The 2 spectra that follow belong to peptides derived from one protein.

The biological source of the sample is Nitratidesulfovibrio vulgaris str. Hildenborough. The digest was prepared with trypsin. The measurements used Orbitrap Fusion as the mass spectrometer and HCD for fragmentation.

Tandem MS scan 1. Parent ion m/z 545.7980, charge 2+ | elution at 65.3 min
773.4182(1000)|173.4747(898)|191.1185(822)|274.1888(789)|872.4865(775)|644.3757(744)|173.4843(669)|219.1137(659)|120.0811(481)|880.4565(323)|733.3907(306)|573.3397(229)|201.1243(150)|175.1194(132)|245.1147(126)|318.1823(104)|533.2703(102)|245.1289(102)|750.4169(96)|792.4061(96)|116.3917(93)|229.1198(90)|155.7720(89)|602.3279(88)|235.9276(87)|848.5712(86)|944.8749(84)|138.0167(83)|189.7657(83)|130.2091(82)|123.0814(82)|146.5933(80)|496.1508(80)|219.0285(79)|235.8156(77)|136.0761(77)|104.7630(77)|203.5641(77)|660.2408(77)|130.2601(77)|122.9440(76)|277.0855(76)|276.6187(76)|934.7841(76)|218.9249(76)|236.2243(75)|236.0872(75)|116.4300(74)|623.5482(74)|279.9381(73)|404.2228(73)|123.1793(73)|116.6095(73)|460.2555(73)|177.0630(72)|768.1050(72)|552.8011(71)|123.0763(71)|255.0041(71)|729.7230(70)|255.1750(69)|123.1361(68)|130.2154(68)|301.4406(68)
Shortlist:
1. AFVEALADVR	0.99
Assigned peaks:
mz,ion
175.1194,y1
274.1888,y2
460.2555,y4
573.3397,y5
644.3757,y6
773.4182,y7
872.4865,y8
219.1137,b2
318.1823,b3
191.1185,a2
201.1243,internal-VE-CO
229.1198,internal-VE
120.0811,immonium F

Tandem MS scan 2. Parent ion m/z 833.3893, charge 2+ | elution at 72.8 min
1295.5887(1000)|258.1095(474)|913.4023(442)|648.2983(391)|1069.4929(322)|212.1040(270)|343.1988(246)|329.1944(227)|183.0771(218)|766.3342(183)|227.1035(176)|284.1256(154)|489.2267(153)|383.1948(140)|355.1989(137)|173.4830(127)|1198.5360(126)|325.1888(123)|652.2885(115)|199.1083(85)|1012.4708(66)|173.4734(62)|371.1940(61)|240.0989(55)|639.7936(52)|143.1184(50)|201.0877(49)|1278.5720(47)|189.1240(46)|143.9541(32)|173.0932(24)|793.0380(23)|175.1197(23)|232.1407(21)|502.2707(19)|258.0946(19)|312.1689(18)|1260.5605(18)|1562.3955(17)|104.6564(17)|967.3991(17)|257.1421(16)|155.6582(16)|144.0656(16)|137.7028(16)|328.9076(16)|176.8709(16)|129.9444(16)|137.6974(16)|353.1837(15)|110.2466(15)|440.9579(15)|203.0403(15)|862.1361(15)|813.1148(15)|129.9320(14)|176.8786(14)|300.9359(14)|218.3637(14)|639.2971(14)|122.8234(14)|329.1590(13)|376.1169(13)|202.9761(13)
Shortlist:
1. EAGLPEGVFNYC(cam)PGR	0.99
Assigned peaks:
mz,ion
175.1197,y1
232.1407,y2
329.1944,y3
489.2267,y4
652.2885,y5
766.3342,y6
913.4023,y7
1012.4708,y8
1069.4929,y9
1198.5360,y10
1295.5887,y11
648.2983,y11²⁺
201.0877,b2
258.1095,b3
371.1940,b4
312.1689,y3-NH3
1278.5720,y11-NH3
639.2971,y11-H2O²⁺
183.0771,b2-H2O
240.0989,b3-H2O
353.1837,b4-H2O
173.0932,a2
343.1988,a4
199.1083,internal-PE-CO
227.1035,internal-PE
284.1256,internal-PEG
383.1948,internal-PEGV

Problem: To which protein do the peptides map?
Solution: L-glutamate gamma-semialdehyde dehydrogenase (putA, Q725V6).

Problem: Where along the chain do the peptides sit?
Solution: AFVEALADVR (496-505), EAGLPEGVFNYCPGR (698-712).

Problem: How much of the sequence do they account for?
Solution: Covered residues: 25/1006 (2%).